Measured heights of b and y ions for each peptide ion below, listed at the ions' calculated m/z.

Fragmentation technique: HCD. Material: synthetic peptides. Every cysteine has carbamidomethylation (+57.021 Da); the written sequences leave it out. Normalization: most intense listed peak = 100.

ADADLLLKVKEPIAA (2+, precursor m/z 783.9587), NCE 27
161.09 12 y2
187.07 24 b2
258.11 18 b3
371.23 100 y4
373.14 71 b4
486.22 88 b5
500.27 24 y5
541.35 6 y10++
597.89 29 y11++
598.85 18 b11++
599.30 88 b6
628.37 41 y6
647.37 41 b12++
655.41 12 y12++
690.93 59 y13++
703.92 59 b13++
712.39 41 b7
727.43 53 y7
739.43 59 b14++
748.44 24 y14++
840.48 6 b8
855.53 59 y8
939.55 41 b9
968.61 59 y9
1067.65 12 b10
1081.70 29 y10
1196.69 41 b11

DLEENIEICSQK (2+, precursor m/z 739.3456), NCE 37
147.11 13 y1
229.12 80 b2
275.17 13 y2
358.16 26 b3
362.20 52 y3
487.20 14 b4
522.23 100 y4
601.25 7 b5
635.32 57 y5
714.33 6 b6
764.36 70 y6
877.44 25 y7
991.49 23 y8
1120.53 15 y9
1249.57 8 y10

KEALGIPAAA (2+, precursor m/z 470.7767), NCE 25
161.09 30 y2
232.13 3 y3
258.14 3 b2
329.18 68 y4
355.22 32 b7++
390.73 18 b8++
426.25 10 b9++
442.27 7 y5
499.29 5 y6
612.37 100 y7
683.41 1 y8
709.42 3 b7
780.46 87 b8
851.50 18 b9

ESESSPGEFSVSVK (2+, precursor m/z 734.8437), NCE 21
147.11 4 y1
217.08 7 b2
246.18 2 y2
333.21 12 y3
346.12 8 b3
432.28 2 y4
433.16 5 b4
475.25 18 y9++
518.77 8 y10++
519.31 6 y5
520.19 14 b5
562.29 2 y11++
626.81 6 y12++
666.38 11 y6
670.32 3 y13++
795.42 2 y7
803.31 2 b8
852.45 6 y8
949.50 100 y9
1036.53 16 y10
1123.56 13 y11
1136.47 1 b11
1252.61 3 y12

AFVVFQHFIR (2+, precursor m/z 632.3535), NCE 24
175.12 14 y1
219.11 68 b2
288.20 10 y2
318.18 78 b3
350.70 1 y5++
417.25 24 b4
424.23 15 y6++
435.27 17 y3
473.77 58 y7++
523.30 87 y8++
564.32 7 b5
572.33 33 y4
596.83 22 y9++
692.38 5 b6
700.39 40 y5
829.44 8 b7
847.46 100 y6
946.53 72 y7
976.50 6 b8
1045.59 28 y8
1089.59 8 b9

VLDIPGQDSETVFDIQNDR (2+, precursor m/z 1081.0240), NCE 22
328.19 15 b3
404.19 3 y3
441.27 12 b4
532.25 7 y4
538.32 2 b5
645.33 4 y5
723.40 2 b7
760.36 6 y6
838.43 2 b8
860.89 100 y15++
907.43 12 y7
917.43 12 y16++
974.95 6 y17++
1006.50 4 y8
1054.51 3 b10
1107.54 4 y9
1155.55 2 b11
1236.59 2 y10
1254.62 5 b12
1323.62 2 y11
1401.69 2 b13
1438.64 3 y12
1629.80 2 b15
1720.78 17 y15

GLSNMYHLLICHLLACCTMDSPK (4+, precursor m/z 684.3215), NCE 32
147.11 40 y1
244.17 60 y2
331.20 60 y3
446.22 40 y4
577.27 40 y5
666.29 40 b6
678.31 60 y6
838.34 40 y7
855.39 80 y21+++
909.92 20 y15++
966.46 60 y16++
998.37 60 y8
1034.99 40 y17++
1069.41 100 y9
1182.50 100 y10

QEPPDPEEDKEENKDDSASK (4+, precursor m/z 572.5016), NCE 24
258.11 13 b2
432.71 4 y8++
455.88 1 y12+++
567.24 3 b5
574.26 53 y15+++
612.60 1 y16+++
622.27 1 y6
625.80 1 y11++
644.95 20 y17+++
677.30 100 y18+++
683.31 1 y12++
714.30 1 b19+++
747.83 4 y13++
860.88 4 y15++

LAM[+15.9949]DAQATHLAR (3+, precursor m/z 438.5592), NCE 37
175.12 41 y1
185.13 28 b2
246.16 36 y2
248.65 23 y4++
299.18 12 y5++
332.16 3 b3
334.70 7 y6++
359.24 45 y3
398.72 4 y7++
434.24 10 y8++
447.19 2 b4
491.76 9 y9++
496.30 57 y4
597.35 66 y5
668.38 100 y6
796.44 53 y7
867.48 36 y8
982.51 37 y9

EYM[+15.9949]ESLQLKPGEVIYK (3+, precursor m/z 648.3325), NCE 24
147.11 3 y1
293.11 6 b2
310.18 6 y2
403.23 15 y7++
423.26 1 y3
440.15 4 b3
467.27 16 y8++
522.33 2 y4
523.82 9 y9++
587.85 23 y10++
644.39 32 y11++
687.90 76 y12++
708.39 2 y6
752.42 100 y13++
805.45 43 y7
825.94 37 y14++
907.47 1 y15++
933.54 2 y8
1010.45 1 b8
1046.62 1 y9

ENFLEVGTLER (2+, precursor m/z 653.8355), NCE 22
175.12 5 y1
244.09 28 b2
304.16 7 y2
391.16 36 b3
417.25 8 y3
458.76 3 y8++
504.25 14 b4
518.29 12 y4
532.29 9 y9++
575.31 100 y5
589.31 2 y10++
633.29 14 b5
674.38 69 y6
732.36 9 b6
789.38 2 b7
803.43 67 y7
916.51 31 y8
1063.58 16 y9

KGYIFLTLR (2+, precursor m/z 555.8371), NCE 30
175.12 13 y1
186.12 9 b2
288.20 3 y2
349.19 12 b3
389.25 10 y3
462.27 14 b4
463.28 3 y7++
502.33 18 y4
609.34 5 b5
649.40 68 y5
722.42 3 b6
762.49 38 y6
823.47 2 b7
925.55 30 y7
936.56 2 b8
982.57 100 y8

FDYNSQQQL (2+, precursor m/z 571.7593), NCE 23
132.10 94 y1
260.16 81 y2
263.10 87 b2
388.22 35 y3
426.17 41 b3
516.28 27 y4
540.21 100 b4
603.31 23 y5
627.24 46 b5
755.30 87 b6
880.42 19 y7
883.36 97 b7
1011.42 56 b8